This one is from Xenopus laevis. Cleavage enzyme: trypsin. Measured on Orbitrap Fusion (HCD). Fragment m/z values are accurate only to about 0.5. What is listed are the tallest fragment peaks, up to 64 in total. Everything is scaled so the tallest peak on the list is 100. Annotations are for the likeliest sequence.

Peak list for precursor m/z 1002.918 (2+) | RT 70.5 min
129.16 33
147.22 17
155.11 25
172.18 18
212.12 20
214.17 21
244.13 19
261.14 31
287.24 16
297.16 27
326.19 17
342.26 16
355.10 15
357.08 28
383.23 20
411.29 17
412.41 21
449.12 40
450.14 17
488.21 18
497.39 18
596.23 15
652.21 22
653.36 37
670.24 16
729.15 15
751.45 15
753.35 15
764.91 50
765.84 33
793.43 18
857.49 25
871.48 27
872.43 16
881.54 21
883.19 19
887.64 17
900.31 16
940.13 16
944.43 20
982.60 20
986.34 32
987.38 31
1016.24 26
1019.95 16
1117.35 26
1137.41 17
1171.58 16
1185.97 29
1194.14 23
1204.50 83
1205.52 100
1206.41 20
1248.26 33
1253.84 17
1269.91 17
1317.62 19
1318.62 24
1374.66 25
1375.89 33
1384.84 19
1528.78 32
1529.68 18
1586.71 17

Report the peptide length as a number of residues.
A total of 21 residues.

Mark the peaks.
{"147.22": "y1 +K", "261.14": "y2 +N", "449.12": "y4 +GM", "596.23": "y5 +F", "653.36": "y6 +G", "871.48": "y8 +SM", "986.34": "y9 +D", "1117.35": "y10 +M", "1204.50": "y11 +S", "1317.62": "y12 +I", "1374.66": "y13 +G", "1528.78": "y15 +PG", "764.91": "y15(2+)", "793.43": "y16(2+) +G", "887.64": "y18(2+) +MG", "129.16": "y1-18", "244.13": "y2-17", "214.17": "b3-18", "670.24": "b9-18", "872.43": "y8 isotope", "1529.68": "y15 isotope"}

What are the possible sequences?
GSSMGGPGGISMDSMGFGMNK
Confidence in the match: 0.99

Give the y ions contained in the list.
y1, y2, y4, y5, y6, y8, y9, y10, y11, y12, y13, y15, y16 and y18.

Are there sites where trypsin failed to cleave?
Missed sites: 0.

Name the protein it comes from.
Heterogeneous nuclear ribonucleoprotein M isoform X1 (hnrnpm.L, A0A1L8HW32), residues 359 to 379 (other genes whose proteins hold it: 1).

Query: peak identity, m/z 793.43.
Assignment for m/z 793.43: y16(2+), i.e. the last 16 residues (GPGGISMDSMGFGMNK), charge 2+.